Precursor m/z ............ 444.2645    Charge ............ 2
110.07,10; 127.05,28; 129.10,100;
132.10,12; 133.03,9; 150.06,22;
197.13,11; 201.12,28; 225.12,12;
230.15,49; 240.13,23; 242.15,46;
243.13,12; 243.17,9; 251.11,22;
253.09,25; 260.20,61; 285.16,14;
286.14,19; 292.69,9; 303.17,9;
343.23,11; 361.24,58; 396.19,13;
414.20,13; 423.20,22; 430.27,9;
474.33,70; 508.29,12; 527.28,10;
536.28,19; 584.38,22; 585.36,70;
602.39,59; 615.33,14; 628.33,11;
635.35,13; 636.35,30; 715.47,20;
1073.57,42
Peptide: GDLQITKL
Chance of being right: 0.99
Modified residues: none
Precursor mass error: +2.3 ppm
Bond coverage: 6 of 7
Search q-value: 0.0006
Source protein: Galectin-related protein (LGALSL, Q3ZCW2)
Location: 164-171
Protein's organism: Homo sapiens
Measured neutral mass: 886.514 Da
Order taken from the database: G1-D2
Fragment matches:
110.07,10 none; 127.05,28 none; 129.10,100 none;
132.10,12 y1; 133.03,9 none; 150.06,22 none;
197.13,11 none; 201.12,28 none; 225.12,12 none;
230.15,49 internal TK; 240.13,23 none; 242.15,46 internal LQ;
243.13,12 none; 243.17,9 y2-NH3; 251.11,22 none;
253.09,25 none; 260.20,61 y2; 285.16,14 none;
286.14,19 b3; 292.69,9 y5-H2O++; 303.17,9 none;
343.23,11 y3-H2O; 361.24,58 y3; 396.19,13 b4-H2O;
414.20,13 b4; 423.20,22 none; 430.27,9 none;
474.33,70 y4; 508.29,12 none; 527.28,10 b5;
536.28,19 none; 584.38,22 y5-H2O; 585.36,70 y5-NH3;
602.39,59 y5; 615.33,14 none; 628.33,11 b6;
635.35,13 none; 636.35,30 none; 715.47,20 y6;
1073.57,42 none

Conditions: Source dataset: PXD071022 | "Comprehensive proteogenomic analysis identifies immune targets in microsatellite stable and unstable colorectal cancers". Material from Homo sapiens was analysed. Conditions of this sample: material: primary tumor tissue (large intestine); clinical group: colorectal adenocarcinoma; extract: HLA class I peptides (W6/32 immunoprecipitation). Proteolytic digestion was not part of the sample preparation. Recorded on Orbitrap Ascend.